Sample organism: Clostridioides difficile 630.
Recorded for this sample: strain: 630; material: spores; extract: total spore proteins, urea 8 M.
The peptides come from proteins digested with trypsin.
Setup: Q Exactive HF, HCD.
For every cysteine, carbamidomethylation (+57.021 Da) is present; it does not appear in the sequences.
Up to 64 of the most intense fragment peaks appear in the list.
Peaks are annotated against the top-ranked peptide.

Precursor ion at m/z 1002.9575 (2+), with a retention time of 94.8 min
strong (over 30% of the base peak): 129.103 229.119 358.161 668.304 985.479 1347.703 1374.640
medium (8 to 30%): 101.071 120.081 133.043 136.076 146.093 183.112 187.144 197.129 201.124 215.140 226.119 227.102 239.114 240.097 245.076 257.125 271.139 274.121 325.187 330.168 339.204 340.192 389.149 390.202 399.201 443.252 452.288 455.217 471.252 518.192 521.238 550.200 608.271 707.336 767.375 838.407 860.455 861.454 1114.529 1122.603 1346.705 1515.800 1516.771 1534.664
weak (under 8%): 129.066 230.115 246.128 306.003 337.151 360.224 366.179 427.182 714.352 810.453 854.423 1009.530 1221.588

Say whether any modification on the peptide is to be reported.
Negative.

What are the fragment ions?
120.081: Imm-F | 129.103: y1-H2O | 133.043: Imm-C(cam) | 136.076: Imm-Y | 201.124: a2 | 229.119: b2 | 245.076: DE internal | 246.128: IC-CO internal | 274.121: IC internal | 330.168: a3 | 358.161: b3 | 390.202: y3 | 443.252: a4 | 471.252: b4 | 518.192: DEIC internal | 521.238: y4 | 550.200: CPYE internal | 608.271: PYEFA internal | 668.304: y5 | 707.336: PYEFAV internal | 767.375: y6 | 838.407: y7 | 985.479: y8 | 1114.529: y9 | 1374.640: y11 | 1534.664: y12

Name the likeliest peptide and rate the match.
1) LDEICPYEFAVFMNEK (prob. 99%)

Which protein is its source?
Hydrolase (CD630_28640, Q183V0), residues 220 to 235.

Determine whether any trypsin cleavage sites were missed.
Zero.

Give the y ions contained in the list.
y3, y4, y5, y6, y7, y8, y9, y11 and y12.

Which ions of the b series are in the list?
b2, b3 and b4.